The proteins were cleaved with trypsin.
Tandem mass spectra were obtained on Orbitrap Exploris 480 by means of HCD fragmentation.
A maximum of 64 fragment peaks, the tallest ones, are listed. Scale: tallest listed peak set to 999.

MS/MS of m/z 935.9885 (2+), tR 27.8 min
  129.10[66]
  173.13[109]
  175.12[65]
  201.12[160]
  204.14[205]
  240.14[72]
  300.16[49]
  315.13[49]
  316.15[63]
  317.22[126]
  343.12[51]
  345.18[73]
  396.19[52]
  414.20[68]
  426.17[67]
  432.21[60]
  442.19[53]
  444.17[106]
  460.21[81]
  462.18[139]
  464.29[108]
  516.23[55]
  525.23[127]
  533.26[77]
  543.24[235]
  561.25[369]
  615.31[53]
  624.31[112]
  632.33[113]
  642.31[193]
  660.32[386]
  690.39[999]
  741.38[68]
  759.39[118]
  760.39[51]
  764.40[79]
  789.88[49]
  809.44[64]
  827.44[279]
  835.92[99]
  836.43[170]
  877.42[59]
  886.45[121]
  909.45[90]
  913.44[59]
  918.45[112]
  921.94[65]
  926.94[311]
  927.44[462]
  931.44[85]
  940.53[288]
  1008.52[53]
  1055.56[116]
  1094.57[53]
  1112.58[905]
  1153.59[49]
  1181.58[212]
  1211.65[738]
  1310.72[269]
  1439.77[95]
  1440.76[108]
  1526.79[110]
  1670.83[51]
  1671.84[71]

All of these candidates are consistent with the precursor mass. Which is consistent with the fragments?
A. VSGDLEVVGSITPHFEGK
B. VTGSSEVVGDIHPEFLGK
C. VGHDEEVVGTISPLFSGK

B, peptide VTGSSEVVGDIHPEFLGK. b and y ions matched in the spectrum: 2 for A, 23 for B and 2 for C.

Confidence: 0.99
Interpreted peaks:
m/z 129.10: y1-H2O
m/z 173.13: a2
m/z 201.12: b2
m/z 204.14: y2
m/z 240.14: b3-H2O
m/z 316.15: SEV internal
m/z 317.22: y3
m/z 345.18: b4
m/z 414.20: b5-H2O
m/z 432.21: b5
m/z 464.29: y4
m/z 533.26: a6
m/z 543.24: b6-H2O
m/z 561.25: b6
m/z 632.33: a7
m/z 642.31: b7-H2O
m/z 660.32: b7
m/z 690.39: y6
m/z 741.38: b8-H2O
m/z 759.39: b8
m/z 809.44: y7-H2O
m/z 827.44: y7
m/z 835.92: y16²⁺
m/z 836.43: y16²⁺ iso1
m/z 886.45: y17²⁺
m/z 913.44: b10-H2O
m/z 931.44: b10
m/z 940.53: y8
m/z 1055.56: y9
m/z 1094.57: y10-H2O
m/z 1112.58: y10
m/z 1153.59: a12
m/z 1181.58: b12
m/z 1211.65: y11
m/z 1310.72: y12
m/z 1439.77: y13
m/z 1440.76: y13 iso1
m/z 1526.79: y14
m/z 1670.83: y16
m/z 1671.84: y16 iso1